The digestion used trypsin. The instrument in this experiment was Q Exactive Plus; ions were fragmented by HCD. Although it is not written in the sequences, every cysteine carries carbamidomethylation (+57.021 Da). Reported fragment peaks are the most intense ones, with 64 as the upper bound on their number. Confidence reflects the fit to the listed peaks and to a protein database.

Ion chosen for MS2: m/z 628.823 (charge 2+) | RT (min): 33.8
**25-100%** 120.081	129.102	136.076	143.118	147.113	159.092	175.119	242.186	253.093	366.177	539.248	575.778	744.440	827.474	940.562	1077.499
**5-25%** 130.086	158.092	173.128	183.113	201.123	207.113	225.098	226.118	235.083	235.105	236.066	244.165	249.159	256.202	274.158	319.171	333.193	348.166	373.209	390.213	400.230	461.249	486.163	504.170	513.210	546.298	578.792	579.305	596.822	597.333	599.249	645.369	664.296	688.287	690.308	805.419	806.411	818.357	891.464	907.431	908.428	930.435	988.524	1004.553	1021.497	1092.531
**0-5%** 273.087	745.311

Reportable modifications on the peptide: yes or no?
Yes. The peptide carries the following: oxidation on M4.

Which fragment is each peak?
175.119 → y1+ +R
319.171 → y3+ +SG
546.298 → y5+ +NL
645.369 → y6+ +V
744.440 → y7+ +V
891.464 → y8+ +M(+15.99)
1004.553 → y9+ +L
253.093 → b2+ +DH
366.177 → b3+ +L
513.210 → b4+ +M(+15.99)
158.092 → y1-NH3+
827.474 → y8-CH4SO+
940.562 → y9-CH4SO+
235.083 → b2-H2O+
348.166 → b3-H2O+
225.098 → a2+
596.822 → p-CH4SO++

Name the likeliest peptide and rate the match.
DHLM(+15.99)VVNLSGR
P(correct): 99%

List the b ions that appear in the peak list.
b2, b3 and b4.